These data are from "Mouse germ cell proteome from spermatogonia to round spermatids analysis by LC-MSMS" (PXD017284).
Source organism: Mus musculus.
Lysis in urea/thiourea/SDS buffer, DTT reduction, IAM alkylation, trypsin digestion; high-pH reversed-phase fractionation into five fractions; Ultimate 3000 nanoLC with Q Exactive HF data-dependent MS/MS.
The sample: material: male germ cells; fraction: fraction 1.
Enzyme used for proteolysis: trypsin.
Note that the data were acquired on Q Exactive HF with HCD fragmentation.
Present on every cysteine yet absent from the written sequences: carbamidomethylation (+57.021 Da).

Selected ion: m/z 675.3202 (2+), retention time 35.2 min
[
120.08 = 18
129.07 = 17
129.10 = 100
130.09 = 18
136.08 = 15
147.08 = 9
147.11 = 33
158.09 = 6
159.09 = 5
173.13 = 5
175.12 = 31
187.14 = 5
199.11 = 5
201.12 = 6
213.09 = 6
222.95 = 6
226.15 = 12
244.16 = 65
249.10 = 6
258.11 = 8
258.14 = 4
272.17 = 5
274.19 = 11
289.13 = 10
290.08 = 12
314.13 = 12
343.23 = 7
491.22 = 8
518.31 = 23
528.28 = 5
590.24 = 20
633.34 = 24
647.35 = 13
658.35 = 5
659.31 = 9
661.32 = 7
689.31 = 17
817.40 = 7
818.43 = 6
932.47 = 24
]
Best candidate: ECKPTDFEVPK
Conf.: 99%
Modifications: only the fixed ones
Formula: C59H92N14O20S
Share of listed intensity explained: 57%
Cleavages seen: 5 of 10
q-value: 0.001
Measured neutral mass: 1348.626 Da
Fragment ions:
y1: 147.11
y2: 244.16
y3: 343.23
y8: 932.47
b2: 290.08
y1-H2O: 129.10
y1-NH3: 130.09
y2-H2O: 226.15
y7-H2O: 817.40
int. PTD: 314.13
int. PTDFE: 590.24
int. PTDFEV: 689.31
imm. F: 120.08